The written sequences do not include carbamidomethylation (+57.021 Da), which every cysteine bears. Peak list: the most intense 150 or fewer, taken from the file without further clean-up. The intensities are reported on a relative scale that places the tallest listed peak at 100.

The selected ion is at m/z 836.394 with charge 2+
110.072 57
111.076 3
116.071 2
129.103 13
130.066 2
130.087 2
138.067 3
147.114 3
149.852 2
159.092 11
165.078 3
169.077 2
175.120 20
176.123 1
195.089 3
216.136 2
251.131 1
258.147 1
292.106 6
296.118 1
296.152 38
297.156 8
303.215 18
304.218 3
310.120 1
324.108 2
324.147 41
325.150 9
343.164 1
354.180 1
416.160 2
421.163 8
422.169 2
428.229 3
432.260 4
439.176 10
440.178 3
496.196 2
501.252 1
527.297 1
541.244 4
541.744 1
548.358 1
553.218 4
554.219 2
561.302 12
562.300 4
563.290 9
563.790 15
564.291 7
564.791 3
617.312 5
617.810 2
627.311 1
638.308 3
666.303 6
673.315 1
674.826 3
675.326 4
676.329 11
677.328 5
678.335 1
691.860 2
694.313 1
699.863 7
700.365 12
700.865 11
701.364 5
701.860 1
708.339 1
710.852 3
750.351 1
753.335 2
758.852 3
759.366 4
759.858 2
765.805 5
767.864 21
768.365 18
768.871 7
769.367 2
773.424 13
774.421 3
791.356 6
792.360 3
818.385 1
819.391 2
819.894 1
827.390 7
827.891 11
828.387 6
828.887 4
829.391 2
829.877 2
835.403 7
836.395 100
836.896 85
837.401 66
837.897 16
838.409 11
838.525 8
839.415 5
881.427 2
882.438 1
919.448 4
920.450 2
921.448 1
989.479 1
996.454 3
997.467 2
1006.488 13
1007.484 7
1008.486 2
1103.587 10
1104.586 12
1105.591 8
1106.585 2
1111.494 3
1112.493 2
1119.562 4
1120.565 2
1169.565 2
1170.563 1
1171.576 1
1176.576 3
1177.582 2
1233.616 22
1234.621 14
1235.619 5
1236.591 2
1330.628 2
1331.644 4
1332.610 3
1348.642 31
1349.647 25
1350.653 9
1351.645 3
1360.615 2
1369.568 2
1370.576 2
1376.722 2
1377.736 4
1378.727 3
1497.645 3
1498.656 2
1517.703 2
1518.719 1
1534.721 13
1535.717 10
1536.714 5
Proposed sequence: HWDGGISKDDEEKR (confidence 99%)
Precursor neutral mass: 1670.773 Da; Residues whose order the peaks leave open: none
Ion assignments: 175.12 y1 | 303.22 y2 | 432.26 y3 | 561.30 y4 | 676.33 y5 | 791.36 y6 | 919.45 y7 | 1006.49 y8 | 1119.56 y9 | 1176.58 y10 | 1233.62 y11 | 617.31 y11++ | 1348.64 y12 | 674.83 y12++ | 1534.72 y13 | 767.86 y13++ | 324.15 b2 | 439.18 b3 | 496.20 b4 | 553.22 b5 | 666.30 b6 | 753.34 b7 | 881.43 b8 | 996.45 b9 | 1111.49 b10 | 1369.57 b12 | 1330.63 y12-H2O | 1517.70 y13-NH3 | 758.85 y13-H2O++ | 421.16 b3-H2O | 296.15 a2 | 638.31 a6 | 827.39 p-H2O++ | 827.89 p-NH3++ | 836.40 p++ | 216.14 int. SK | 258.15 int. EK | 343.16 int. DGGI | 416.16 int. WDGG | 110.07 immonium H | 159.09 immonium W | 111.08 immonium H M+1 | 176.12 y1 M+1 | 297.16 a2 M+1 | 304.22 y2 M+1 | 325.15 b2 M+1 | 422.17 b3-H2O M+1 | 440.18 b3 M+1 | 554.22 b5 M+1 | 617.81 y11++ M+1 | 675.33 y12++ M+1 | 677.33 y5 M+1 | 678.34 y5 M+2 | 768.37 y13++ M+1 | 768.87 y13++ M+2 | 769.37 y13++ M+3 | 792.36 y6 M+1 | 828.39 p-NH3++ M+1 | 828.89 p-NH3++ M+2 | 829.39 p-NH3++ M+3 | 836.90 p++ M+1 | 837.40 p++ M+2 | 837.90 p++ M+3 | 882.44 b8 M+1 | 920.45 y7 M+1 | 921.45 y7 M+2 | 1007.48 y8 M+1 | 1008.49 y8 M+2 | 1112.49 b10 M+1 | 1120.57 y9 M+1 | 1177.58 y10 M+1 | 1234.62 y11 M+1 | 1235.62 y11 M+2 | 1349.65 y12 M+1 | 1350.65 y12 M+2 | 1351.65 y12 M+3 | 1370.58 b12 M+1 | 1535.72 y13 M+1 | 1536.71 y13 M+2

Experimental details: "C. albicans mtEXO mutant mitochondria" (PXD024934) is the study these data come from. Taxonomy: Candida albicans. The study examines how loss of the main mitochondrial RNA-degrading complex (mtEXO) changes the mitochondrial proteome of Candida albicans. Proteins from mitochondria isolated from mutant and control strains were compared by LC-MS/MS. Sample conditions: material: isolated mitochondria; extract: FASP trypsin digest. Digestion of the proteins employed trypsin. For these measurements the instrument was LTQ Orbitrap Elite and fragmentation was done by HCD.